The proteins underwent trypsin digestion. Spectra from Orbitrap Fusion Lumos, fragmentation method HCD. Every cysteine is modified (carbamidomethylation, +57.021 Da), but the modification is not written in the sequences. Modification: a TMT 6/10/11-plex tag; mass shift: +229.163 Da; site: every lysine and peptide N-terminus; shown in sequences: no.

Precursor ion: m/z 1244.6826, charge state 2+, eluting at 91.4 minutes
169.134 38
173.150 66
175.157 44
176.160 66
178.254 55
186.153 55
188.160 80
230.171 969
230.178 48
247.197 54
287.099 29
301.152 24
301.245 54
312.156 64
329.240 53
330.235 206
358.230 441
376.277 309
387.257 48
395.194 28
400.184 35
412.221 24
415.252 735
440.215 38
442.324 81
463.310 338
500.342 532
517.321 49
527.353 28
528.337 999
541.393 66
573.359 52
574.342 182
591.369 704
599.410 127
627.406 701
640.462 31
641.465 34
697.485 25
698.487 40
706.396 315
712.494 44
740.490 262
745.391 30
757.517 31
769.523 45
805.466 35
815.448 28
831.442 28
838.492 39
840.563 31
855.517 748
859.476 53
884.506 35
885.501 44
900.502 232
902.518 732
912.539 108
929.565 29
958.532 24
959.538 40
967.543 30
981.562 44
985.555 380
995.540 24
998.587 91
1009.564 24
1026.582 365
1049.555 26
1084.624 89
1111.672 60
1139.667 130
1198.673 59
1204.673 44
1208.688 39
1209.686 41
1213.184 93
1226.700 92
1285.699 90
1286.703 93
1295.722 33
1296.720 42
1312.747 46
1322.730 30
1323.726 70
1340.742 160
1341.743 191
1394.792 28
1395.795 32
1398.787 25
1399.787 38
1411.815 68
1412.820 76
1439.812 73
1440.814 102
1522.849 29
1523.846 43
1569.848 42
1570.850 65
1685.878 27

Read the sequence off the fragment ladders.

The precursor at m/z 1244.6826 with charge 2+ has a neutral mass of 2487.351 Da.

y fragments, read from the C-terminus, starting with one water and one proton (19.018):
y1 376.277: +357.259 = K(+229.16)
y2 463.310: +87.033 = S
y3 591.369: +128.059 = Q
y4 706.396: +115.027 = D
y5 805.466: +99.070 = V
y6 902.518: +97.052 = P
y7 1049.555: +147.037 = M(+15.99)
Interval from the last y ion to the full peptide (MH+): 1438.80 = an unassigned stretch

Take a proton (1.007) as the start and read the b series from the N-terminus:
b1 358.230: +357.223 = Q with the terminal +229.16
b2 415.252: +57.022 = G
b3 528.337: +113.085 = L/I
b4 627.406: +99.069 = V
b5 740.490: +113.084 = L/I
b6 855.517: +115.027 = D
b7 912.539: +57.022 = G
b8 1026.582: +114.043 = N
b9 1139.667: +113.085 = L/I
b10 1226.700: +87.033 = S
b11 1340.742: +114.042 = N
b12 1439.812: +99.070 = V

Match: QGIVLDGNLSNVM(+15.99)PVDQSK, calculated mass 2487.341 Da. These steps cannot tell L from I.

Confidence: 0.99
Fragment ions:
ion	m/z
tag ion	230.17
int. DGN	287.10
int. SNV	301.15
int. PVD	312.16
a1	330.24
b1	358.23
y1	376.28
a2	387.26
int. LDGN	400.18
b2	415.25
int. PVDQ	440.22
y2	463.31
a3	500.34
b3	528.34
y3-H2O	573.36
y3-NH3	574.34
y3	591.37
a4	599.41
b4	627.41
y4	706.40
a5	712.49
b5	740.49
y5	805.47
b6-NH3	838.49
b6	855.52
y6-H2O	884.51
y6	902.52
b7	912.54
y7-CH4SO	985.56
a8	998.59
b8-NH3	1009.56
b8	1026.58
y7	1049.56
y8-CH4SO	1084.62
a9	1111.67
b9	1139.67
y9-CH4SO	1198.67
b10-H2O	1208.69
b10-H2O isotope	1209.69
b10	1226.70
y10-CH4SO	1285.70
y10-CH4SO isotope	1286.70
a11	1312.75
b11-H2O	1322.73
b11-NH3	1323.73
b11	1340.74
b11 isotope	1341.74
y11-CH4SO	1398.79
y11-CH4SO isotope	1399.79
a12	1411.82
a12 isotope	1412.82
b12	1439.81
b12 isotope	1440.81
b13-CH4SO	1522.85
b13-CH4SO isotope	1523.85
y13-CH4SO	1569.85
y13-CH4SO isotope	1570.85